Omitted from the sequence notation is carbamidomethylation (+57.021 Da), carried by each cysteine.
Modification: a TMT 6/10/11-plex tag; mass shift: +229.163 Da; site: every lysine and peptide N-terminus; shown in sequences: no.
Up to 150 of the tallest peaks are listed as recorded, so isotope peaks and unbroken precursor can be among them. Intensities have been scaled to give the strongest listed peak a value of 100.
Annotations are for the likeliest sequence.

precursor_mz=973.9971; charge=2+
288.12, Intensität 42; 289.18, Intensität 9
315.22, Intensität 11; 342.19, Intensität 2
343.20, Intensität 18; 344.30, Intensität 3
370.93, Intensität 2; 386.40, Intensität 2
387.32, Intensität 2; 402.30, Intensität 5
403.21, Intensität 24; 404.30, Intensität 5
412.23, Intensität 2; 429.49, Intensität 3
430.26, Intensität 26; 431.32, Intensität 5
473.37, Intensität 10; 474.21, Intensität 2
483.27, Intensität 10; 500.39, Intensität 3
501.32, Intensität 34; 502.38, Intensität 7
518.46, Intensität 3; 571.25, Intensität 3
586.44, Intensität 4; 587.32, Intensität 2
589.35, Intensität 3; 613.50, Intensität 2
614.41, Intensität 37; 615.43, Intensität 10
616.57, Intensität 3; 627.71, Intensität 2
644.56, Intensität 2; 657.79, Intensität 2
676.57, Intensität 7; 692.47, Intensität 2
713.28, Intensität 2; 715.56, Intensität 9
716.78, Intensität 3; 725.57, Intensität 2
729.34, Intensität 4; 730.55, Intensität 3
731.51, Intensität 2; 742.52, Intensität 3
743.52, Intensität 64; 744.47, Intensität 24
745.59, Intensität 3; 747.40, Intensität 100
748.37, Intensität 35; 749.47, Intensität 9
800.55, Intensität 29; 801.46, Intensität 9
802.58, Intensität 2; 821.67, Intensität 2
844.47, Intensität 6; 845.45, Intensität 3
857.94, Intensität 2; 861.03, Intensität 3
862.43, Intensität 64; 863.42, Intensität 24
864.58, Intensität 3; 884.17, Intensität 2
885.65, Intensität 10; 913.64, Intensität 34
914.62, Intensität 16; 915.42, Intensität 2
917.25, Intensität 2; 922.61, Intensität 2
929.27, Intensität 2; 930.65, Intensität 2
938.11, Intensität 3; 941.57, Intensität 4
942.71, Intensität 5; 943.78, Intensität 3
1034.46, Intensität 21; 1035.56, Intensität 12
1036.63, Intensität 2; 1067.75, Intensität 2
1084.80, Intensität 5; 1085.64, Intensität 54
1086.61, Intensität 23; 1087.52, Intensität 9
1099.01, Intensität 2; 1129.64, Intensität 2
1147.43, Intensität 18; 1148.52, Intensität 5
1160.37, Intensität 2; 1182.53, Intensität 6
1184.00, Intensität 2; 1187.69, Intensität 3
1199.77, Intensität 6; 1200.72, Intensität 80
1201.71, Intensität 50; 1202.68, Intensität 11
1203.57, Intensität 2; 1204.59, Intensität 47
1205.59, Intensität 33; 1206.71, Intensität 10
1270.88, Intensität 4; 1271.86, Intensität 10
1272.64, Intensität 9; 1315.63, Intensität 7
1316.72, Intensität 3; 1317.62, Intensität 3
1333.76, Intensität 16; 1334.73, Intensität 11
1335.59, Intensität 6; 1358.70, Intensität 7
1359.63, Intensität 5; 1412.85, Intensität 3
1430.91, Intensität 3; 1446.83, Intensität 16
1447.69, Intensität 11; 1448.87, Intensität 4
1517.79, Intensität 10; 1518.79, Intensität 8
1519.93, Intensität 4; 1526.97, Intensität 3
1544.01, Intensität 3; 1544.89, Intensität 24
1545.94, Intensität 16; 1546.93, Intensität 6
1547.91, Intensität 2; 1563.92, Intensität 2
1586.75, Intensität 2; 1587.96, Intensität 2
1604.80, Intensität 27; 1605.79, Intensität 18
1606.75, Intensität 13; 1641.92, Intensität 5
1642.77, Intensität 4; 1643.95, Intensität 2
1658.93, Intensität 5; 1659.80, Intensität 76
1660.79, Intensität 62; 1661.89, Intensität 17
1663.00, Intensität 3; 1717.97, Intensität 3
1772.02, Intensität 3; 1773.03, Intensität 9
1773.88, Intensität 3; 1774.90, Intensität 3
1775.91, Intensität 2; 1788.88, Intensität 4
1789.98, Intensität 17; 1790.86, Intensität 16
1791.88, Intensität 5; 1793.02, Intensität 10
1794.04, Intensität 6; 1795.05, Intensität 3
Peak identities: 288.12 -> y2; 403.21 -> y3; 589.35 -> y5; 747.40 -> y7; 862.43 -> y8; 1034.46 -> y10; 1147.43 -> y11; 1204.59 -> y12; 1333.76 -> y13; 1446.83 -> y14; 1517.79 -> y15; 1604.80 -> y16; 343.20 -> b1; 430.26 -> b2; 501.32 -> b3; 614.41 -> b4; 743.52 -> b5; 800.55 -> b6; 913.64 -> b7; 1085.64 -> b9; 1200.72 -> b10; 1358.70 -> b12; 1544.89 -> b14; 1659.80 -> b15; 1773.03 -> b16; 571.25 -> y5-H2O; 729.34 -> y7-H2O; 844.47 -> y8-H2O; 1315.63 -> y13-H2O; 1586.75 -> y16-H2O; 483.27 -> b3-H2O; 315.22 -> a1; 402.30 -> a2; 473.37 -> a3; 586.44 -> a4; 885.65 -> a7; 404.30 -> y3 13C; 431.32 -> b2 13C; 502.38 -> b3 13C; 615.43 -> b4 13C; 744.47 -> b5 13C; 748.37 -> y7 13C; 801.46 -> b6 13C; 863.42 -> y8 13C; 914.62 -> b7 13C; 1035.56 -> y10 13C; 1086.61 -> b9 13C; 1148.52 -> y11 13C; 1201.71 -> b10 13C; 1205.59 -> y12 13C; 1316.72 -> y13-H2O 13C; 1334.73 -> y13 13C; 1359.63 -> b12 13C; 1447.69 -> y14 13C; 1518.79 -> y15 13C; 1545.94 -> b14 13C; 1605.79 -> y16 13C; 1660.79 -> b15 13C; 1773.88 -> b16 13C
Candidate: ISALEGLGDDASADDLR (very high)
Elemental formula: C78[13C]4H136N21[15N]O32 | Monoisotopic mass: 1945.9796 Da | Share of listed intensity explained: 78% | Cleavages seen: 13 of 16 | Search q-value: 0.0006 | Neutral mass: 1945.980 Da

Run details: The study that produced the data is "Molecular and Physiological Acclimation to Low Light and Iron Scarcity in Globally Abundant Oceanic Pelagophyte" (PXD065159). The sample is from Pelagomonas calceolata. Sample details: strain: CCMP1756; material: cells; medium: Aquil synthetic seawater; mixed conditions: iron replete, deplete and resupply at high and low light, day and night, plus pooled reference; fraction: 4. The protease used was trypsin. These are CID spectra acquired on LTQ Orbitrap Velos. Fragments were measured at unit resolution, so match them within 0.5 m/z.